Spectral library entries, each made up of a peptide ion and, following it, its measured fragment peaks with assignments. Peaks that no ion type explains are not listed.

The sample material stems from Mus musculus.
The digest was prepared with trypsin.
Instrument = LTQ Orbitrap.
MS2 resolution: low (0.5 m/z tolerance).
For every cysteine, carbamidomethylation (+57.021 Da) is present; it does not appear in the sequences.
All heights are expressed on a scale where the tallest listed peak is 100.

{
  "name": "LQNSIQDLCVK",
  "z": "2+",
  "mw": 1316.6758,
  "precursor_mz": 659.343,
  "mz_array": [242.1,406.2,519.4,538.4,603.1,634.5,635.4,650.0,762.4,763.4,875.6,962.5,1076.6,1077.6],
  "intensity_array": [25,21,26,13,16,25,11,100,59,19,18,22,83,43],
  "label": ["b2","y3","y4","b5-H2O","y10^2","y5","y5 13C","prec-H2O^2","y6","y6 13C","y7","y8","y9","y9 13C"]
}
Confidence in the match: very high